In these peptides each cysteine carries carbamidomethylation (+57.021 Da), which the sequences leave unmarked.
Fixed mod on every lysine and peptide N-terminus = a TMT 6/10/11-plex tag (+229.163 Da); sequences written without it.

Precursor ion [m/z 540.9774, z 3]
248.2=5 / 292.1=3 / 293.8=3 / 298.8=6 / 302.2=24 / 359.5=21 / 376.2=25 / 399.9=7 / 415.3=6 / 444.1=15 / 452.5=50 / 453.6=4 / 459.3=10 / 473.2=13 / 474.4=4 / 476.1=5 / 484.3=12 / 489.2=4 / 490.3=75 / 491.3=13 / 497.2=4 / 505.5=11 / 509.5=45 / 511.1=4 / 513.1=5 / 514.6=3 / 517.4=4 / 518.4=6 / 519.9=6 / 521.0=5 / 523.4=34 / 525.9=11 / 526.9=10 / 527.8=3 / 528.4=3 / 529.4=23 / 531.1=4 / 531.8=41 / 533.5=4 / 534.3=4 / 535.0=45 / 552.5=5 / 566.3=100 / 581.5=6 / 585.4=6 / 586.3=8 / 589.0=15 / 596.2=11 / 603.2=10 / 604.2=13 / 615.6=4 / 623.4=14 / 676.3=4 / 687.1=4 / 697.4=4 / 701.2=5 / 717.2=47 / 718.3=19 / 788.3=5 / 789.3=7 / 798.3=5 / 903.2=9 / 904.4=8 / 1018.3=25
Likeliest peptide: TCIIWDLNK
Assignment confidence: very high
Mods: only the fixed ones | Formula: C68[13C]8H123N15[15N]2O19S | Error: -0.4 ppm | Bond coverage: 6 of 8 | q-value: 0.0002 | Source protein: WD repeat and FYVE domain-containing protein 3 (Wdfy3, Q6VNB8) | Residues: 3132-3140 | Species: Mus musculus | Observed mass: 1619.910 Da
Matched peaks: {"302.2": "y3++", "359.5": "y4++ or b4++", "376.2": "y1+", "452.5": "y5++ or b5++", "473.2": "y2-NH3+ or b2-H2O+", "490.3": "y2+", "491.3": "y2+ isotope", "509.5": "y6++ or b6++", "535.0": "prec-H2O+++", "566.3": "b7++ or y7++", "586.3": "y3-NH3+ or b3-H2O+", "603.2": "y3+", "604.2": "b3+", "623.4": "b8++", "717.2": "b4+", "903.2": "b5+", "1018.3": "b6+"}

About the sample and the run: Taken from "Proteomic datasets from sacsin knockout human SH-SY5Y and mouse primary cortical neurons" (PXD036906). Sample species: Mus musculus. Enzyme: trypsin. MS/MS fragmentation: CID. Fragment tolerance: 0.5 m/z.